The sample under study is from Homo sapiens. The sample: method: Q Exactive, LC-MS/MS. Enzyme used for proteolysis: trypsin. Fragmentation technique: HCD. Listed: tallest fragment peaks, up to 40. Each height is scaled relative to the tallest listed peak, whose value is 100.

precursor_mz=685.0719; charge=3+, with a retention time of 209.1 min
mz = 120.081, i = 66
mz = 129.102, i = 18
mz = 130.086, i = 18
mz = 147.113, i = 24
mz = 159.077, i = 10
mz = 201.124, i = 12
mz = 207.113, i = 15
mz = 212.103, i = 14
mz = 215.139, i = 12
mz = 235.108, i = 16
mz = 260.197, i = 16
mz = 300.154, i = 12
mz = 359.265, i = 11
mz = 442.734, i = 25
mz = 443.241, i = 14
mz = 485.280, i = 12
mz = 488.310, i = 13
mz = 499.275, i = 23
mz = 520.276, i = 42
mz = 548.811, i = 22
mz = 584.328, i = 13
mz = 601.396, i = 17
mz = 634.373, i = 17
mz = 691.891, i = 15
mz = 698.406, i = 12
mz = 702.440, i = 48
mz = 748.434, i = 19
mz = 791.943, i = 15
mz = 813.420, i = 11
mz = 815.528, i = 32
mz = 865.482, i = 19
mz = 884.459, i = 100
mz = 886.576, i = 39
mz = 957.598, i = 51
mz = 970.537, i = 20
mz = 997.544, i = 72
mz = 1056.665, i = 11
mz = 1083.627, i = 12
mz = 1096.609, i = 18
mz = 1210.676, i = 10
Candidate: ASAIARQADIVAALTLEVLK
Probability correct: 99%
Competing matches: -
Modified residues: none; Formula: C91H161N25O28; Calculated mass: 2052.1943 Da; Species: Homo sapiens
Peak identities:
b9 884.459
b10 997.544
y9 957.598
y6 702.440
y7 815.528
b9 2+ 442.734
y1 147.113
b10 2+ 499.275
b11 2+ 548.811
y1-NH3 130.086
b11 1096.609
y1-H2O 129.102
y5 601.396
y2 260.197
b3-H2O 212.103
y4 488.310
b12 2+ 584.328
int. ADI 300.154
int. LT 215.139
y3 359.265
y10 1056.665
b2 159.077